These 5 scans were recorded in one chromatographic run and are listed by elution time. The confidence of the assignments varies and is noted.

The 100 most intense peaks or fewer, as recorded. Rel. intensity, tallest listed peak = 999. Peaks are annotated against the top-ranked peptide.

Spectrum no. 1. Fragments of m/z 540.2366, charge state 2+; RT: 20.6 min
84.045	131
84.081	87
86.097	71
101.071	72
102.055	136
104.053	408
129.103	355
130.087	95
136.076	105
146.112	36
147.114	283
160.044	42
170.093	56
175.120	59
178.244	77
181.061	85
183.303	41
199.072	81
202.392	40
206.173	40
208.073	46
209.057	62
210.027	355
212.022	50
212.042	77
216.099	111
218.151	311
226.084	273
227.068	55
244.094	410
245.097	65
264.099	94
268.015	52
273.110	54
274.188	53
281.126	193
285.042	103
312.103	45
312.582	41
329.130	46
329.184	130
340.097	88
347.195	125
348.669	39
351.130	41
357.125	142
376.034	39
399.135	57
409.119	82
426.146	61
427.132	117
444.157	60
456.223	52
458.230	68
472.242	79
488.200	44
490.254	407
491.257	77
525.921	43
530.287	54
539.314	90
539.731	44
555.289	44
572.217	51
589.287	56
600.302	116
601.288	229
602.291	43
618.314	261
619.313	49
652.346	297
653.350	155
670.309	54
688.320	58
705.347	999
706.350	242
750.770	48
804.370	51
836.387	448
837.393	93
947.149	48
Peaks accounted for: [(147.114, "y1"), (218.151, "y2"), (347.195, "y3"), (490.254, "y4"), (618.314, "y5"), (705.347, "y6"), (836.387, "y7"), (244.094, "b2"), (129.103, "y1-H2O"), (130.087, "y1-NH3"), (329.184, "y3-H2O"), (472.242, "y4-H2O"), (600.302, "y5-H2O"), (601.288, "y5-NH3"), (688.320, "y6-NH3"), (226.084, "b2-H2O"), (227.068, "b2-NH3"), (357.125, "b3-H2O"), (444.157, "b4-H2O"), (572.217, "b5-H2O"), (102.055, "a1"), (216.099, "a2"), (273.110, "E[Methyl]E internal"), (488.200, "SQE[Methyl]E internal"), (84.045, "Imm-E-H2O"), (84.081, "Imm-K-NH3"), (101.071, "Imm-Q"), (104.053, "Imm-M"), (245.097, "b2 iso1"), (491.257, "y4 iso1"), (602.291, "y5-NH3 iso1"), (619.313, "y5 iso1"), (706.350, "y6 iso1"), (837.393, "y7 iso1")]
First choice: ENMSQE[Methyl]EAK
Posterior probability: 90%
Modified residues: methylation on E6
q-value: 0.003
Precursor neutral mass: 1078.459 Da

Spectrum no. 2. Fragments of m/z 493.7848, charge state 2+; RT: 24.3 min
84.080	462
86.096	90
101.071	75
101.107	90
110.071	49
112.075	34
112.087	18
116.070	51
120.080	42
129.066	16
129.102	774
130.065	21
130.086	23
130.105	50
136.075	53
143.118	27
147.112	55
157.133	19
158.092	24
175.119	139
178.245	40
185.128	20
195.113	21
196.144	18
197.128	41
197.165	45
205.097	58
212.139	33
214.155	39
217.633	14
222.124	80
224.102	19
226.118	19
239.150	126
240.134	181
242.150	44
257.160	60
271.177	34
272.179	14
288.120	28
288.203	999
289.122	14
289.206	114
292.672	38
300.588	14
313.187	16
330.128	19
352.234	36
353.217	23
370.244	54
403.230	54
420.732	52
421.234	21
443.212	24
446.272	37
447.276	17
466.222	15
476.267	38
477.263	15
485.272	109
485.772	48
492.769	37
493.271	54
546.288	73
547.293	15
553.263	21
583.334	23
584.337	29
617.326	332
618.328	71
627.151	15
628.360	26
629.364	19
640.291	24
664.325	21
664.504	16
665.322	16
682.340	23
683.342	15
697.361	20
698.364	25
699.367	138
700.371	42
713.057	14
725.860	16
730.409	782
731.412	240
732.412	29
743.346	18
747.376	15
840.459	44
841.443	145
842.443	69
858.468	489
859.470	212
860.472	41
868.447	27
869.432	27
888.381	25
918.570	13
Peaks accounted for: [(175.119, "y1"), (288.203, "y2"), (403.230, "y3"), (546.288, "y4"), (617.326, "y5"), (730.409, "y6"), (858.468, "y7"), (257.160, "b2"), (370.244, "b3"), (584.337, "b5"), (292.672, "b5^2"), (699.367, "b6"), (158.092, "y1-NH3"), (271.177, "y2-NH3"), (840.459, "y7-H2O"), (841.443, "y7-NH3"), (420.732, "y7-H2O^2"), (239.150, "b2-H2O"), (240.134, "b2-NH3"), (352.234, "b3-H2O"), (353.217, "b3-NH3"), (212.139, "b4-H2O^2"), (682.340, "b6-NH3"), (101.107, "a1"), (485.272, "prec-NH3^2"), (157.133, "LA-CO internal"), (185.128, "LA internal"), (214.155, "QL-CO internal"), (242.150, "QL internal"), (313.187, "QLA internal"), (330.128, "AE[Methyl]D internal"), (443.212, "LAE[Methyl]D internal"), (84.080, "Imm-K-NH3"), (86.096, "Imm-L/I"), (101.071, "Imm-Q"), (112.087, "Imm-R-NH3"), (272.179, "y2-NH3 iso1"), (289.206, "y2 iso1"), (421.234, "y7-H2O^2 iso1"), (485.772, "prec-NH3^2 iso1"), (547.293, "y4 iso1"), (618.328, "y5 iso1"), (683.342, "b6-NH3 iso1"), (700.371, "b6 iso1"), (731.412, "y6 iso1"), (732.412, "y6 iso2"), (842.443, "y7-NH3 iso1"), (859.470, "y7 iso1"), (860.472, "y7 iso2")]
First choice: KQLAE[Methyl]DLR
Posterior probability: 90%
Modified residues: methylation on E5
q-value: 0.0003
Precursor neutral mass: 985.555 Da

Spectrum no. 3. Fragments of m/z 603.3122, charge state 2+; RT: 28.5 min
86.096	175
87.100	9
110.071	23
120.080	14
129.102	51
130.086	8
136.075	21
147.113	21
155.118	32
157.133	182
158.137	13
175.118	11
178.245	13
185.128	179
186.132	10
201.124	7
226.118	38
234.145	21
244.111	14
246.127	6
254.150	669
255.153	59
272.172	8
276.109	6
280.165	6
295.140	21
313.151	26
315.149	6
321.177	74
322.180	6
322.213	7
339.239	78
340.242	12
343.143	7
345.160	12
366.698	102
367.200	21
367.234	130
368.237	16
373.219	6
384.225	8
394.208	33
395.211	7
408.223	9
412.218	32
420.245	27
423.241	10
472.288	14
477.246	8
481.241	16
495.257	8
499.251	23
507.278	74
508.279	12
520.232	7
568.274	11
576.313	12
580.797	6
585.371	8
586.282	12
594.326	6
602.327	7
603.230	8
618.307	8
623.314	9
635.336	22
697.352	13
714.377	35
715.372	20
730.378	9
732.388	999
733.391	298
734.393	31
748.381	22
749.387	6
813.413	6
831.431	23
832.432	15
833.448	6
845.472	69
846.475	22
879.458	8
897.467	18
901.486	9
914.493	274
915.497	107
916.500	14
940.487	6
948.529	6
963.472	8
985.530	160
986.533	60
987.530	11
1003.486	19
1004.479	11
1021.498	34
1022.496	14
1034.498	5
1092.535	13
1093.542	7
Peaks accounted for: no ion series assigned
First choice: unknown
Precursor neutral mass: 1204.610 Da

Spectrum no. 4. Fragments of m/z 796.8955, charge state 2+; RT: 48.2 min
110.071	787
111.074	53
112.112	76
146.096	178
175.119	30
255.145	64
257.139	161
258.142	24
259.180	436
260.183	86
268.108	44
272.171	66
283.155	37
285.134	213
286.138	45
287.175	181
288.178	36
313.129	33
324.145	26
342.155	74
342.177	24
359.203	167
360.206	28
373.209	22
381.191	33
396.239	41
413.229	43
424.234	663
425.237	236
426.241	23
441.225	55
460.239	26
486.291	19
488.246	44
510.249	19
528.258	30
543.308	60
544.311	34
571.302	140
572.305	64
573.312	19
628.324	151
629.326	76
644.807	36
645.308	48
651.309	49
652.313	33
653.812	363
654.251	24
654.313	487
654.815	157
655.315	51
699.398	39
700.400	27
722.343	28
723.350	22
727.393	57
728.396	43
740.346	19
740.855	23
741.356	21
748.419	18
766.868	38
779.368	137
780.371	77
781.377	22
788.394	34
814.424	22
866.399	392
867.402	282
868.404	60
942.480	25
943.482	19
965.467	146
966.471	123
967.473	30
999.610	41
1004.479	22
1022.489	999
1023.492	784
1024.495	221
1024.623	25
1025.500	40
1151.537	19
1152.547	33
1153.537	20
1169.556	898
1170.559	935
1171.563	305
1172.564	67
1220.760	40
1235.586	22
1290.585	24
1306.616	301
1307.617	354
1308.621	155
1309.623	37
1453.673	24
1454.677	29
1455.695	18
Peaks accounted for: [(175.119, "y1"), (272.171, "y2"), (359.203, "y3"), (488.246, "y4"), (651.309, "y5"), (722.343, "y6"), (779.368, "y7"), (866.399, "y8"), (965.467, "y9"), (1022.489, "y10"), (1169.556, "y11"), (1306.616, "y12"), (653.812, "y12^2"), (1453.673, "y13"), (287.175, "b2"), (424.234, "b3"), (571.302, "b4"), (628.324, "b5"), (727.393, "b6"), (814.424, "b7"), (942.480, "b9"), (255.145, "y2-NH3"), (342.177, "y3-NH3"), (1004.479, "y10-H2O"), (1151.537, "y11-H2O"), (644.807, "y12-H2O^2"), (112.112, "a1"), (259.180, "a2"), (396.239, "a3"), (543.308, "a4"), (699.398, "a6"), (257.139, "FH-CO internal"), (285.134, "FH internal"), (342.155, "HFG internal"), (441.225, "HFGV internal"), (110.071, "Imm-H"), (111.074, "Imm-H iso1"), (258.142, "FH-CO internal iso1"), (260.183, "a2 iso1"), (286.138, "FH internal iso1"), (288.178, "b2 iso1"), (360.206, "y3 iso1"), (425.237, "b3 iso1"), (426.241, "b3 iso2"), (544.311, "a4 iso1"), (572.305, "b4 iso1"), (573.312, "b4 iso2"), (629.326, "b5 iso1"), (645.308, "y12-H2O^2 iso1"), (652.313, "y5 iso1"), (654.313, "y12^2 iso1"), (654.815, "y12^2 iso2"), (655.315, "y12^2 iso3"), (700.400, "a6 iso1"), (723.350, "y6 iso1"), (728.396, "b6 iso1"), (780.371, "y7 iso1"), (781.377, "y7 iso2"), (867.402, "y8 iso1"), (868.404, "y8 iso2"), (943.482, "b9 iso1"), (966.471, "y9 iso1"), (967.473, "y9 iso2"), (1023.492, "y10 iso1"), (1024.495, "y10 iso2"), (1025.500, "y10 iso3"), (1170.559, "y11 iso1"), (1171.563, "y11 iso2"), (1172.564, "y11 iso3"), (1307.617, "y12 iso1"), (1308.621, "y12 iso2"), (1309.623, "y12 iso3"), (1454.677, "y13 iso1")]
First choice: [Delta:H(2)C(2)]-IFHFGVSGAYESPR
Posterior probability: 85%
Alternatives: none of these (prob. 15%)
Modified residues: an acetaldehyde adduct on the N-terminus
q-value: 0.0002
Precursor neutral mass: 1591.776 Da

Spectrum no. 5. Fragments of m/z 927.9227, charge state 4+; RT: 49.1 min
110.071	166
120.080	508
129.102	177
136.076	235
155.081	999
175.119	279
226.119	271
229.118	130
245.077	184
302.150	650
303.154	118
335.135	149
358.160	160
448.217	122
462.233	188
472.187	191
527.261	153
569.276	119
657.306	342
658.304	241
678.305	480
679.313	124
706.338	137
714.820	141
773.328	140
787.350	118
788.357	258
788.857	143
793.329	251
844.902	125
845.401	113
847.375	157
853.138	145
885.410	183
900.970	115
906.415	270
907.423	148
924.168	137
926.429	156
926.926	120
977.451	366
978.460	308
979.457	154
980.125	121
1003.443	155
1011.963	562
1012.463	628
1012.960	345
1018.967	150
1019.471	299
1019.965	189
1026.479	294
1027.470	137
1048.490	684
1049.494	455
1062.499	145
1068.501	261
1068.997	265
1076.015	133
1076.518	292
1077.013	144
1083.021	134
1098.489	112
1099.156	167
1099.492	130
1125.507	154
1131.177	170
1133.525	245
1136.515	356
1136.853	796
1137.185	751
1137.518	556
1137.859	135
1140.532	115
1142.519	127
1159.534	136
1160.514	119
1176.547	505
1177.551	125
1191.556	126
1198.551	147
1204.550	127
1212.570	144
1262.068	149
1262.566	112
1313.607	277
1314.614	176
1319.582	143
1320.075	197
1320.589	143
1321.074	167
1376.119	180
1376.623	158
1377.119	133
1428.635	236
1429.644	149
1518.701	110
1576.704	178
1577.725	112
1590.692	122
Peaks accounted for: [(175.119, "y1"), (462.233, "y4"), (678.305, "y6"), (793.329, "y7"), (906.415, "y8"), (977.451, "y9"), (1048.490, "y10"), (1176.547, "y11"), (1313.607, "y12"), (657.306, "y12^2"), (1428.635, "y13"), (714.820, "y13^2"), (788.357, "y14^2"), (844.902, "y15^2"), (1011.963, "y18^2"), (1068.501, "y19^2"), (1262.068, "y22^2"), (1319.582, "y23^2"), (1376.119, "y24^2"), (1136.515, "y30^3"), (1204.550, "y32^3"), (155.081, "b2"), (302.150, "b3"), (527.261, "b5"), (773.328, "b7"), (787.350, "b14^2"), (1003.443, "y18-NH3^2"), (226.119, "PQ internal"), (229.118, "LD internal"), (245.077, "DE internal"), (335.135, "GNY internal"), (358.160, "LDE internal"), (448.217, "LGNY internal"), (472.187, "PQMD internal"), (110.071, "Imm-H"), (120.080, "Imm-F"), (136.076, "Imm-Y"), (303.154, "b3 iso1"), (679.313, "y6 iso1"), (788.857, "y14^2 iso1"), (845.401, "y15^2 iso1"), (907.423, "y8 iso1"), (978.460, "y9 iso1"), (979.457, "y9 iso2"), (1012.463, "y18^2 iso1"), (1012.960, "y18^2 iso2"), (1049.494, "y10 iso1"), (1068.997, "y19^2 iso1"), (1136.853, "y30^3 iso1"), (1137.185, "y30^3 iso2"), (1137.518, "y30^3 iso3"), (1177.551, "y11 iso1"), (1262.566, "y22^2 iso1"), (1314.614, "y12 iso1"), (1320.075, "y23^2 iso1"), (1376.623, "y24^2 iso1"), (1377.119, "y24^2 iso2"), (1429.644, "y13 iso1")]
First choice: PGFPQMDGKLDEEELGNYLFDHQAALDSEGTER
Posterior probability: 99%
Modified residues: none
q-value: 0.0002
Precursor neutral mass: 3707.662 Da

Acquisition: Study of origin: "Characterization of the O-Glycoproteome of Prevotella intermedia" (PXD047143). The sample is from Prevotella intermedia ATCC 25611 = DSM 20706. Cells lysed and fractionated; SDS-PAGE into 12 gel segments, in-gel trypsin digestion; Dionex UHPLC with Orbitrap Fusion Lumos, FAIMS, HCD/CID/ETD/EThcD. Sample conditions: strain: ATCC 25611. Digestion: trypsin. The mass spectrometer used for acquisition was Orbitrap Fusion Lumos.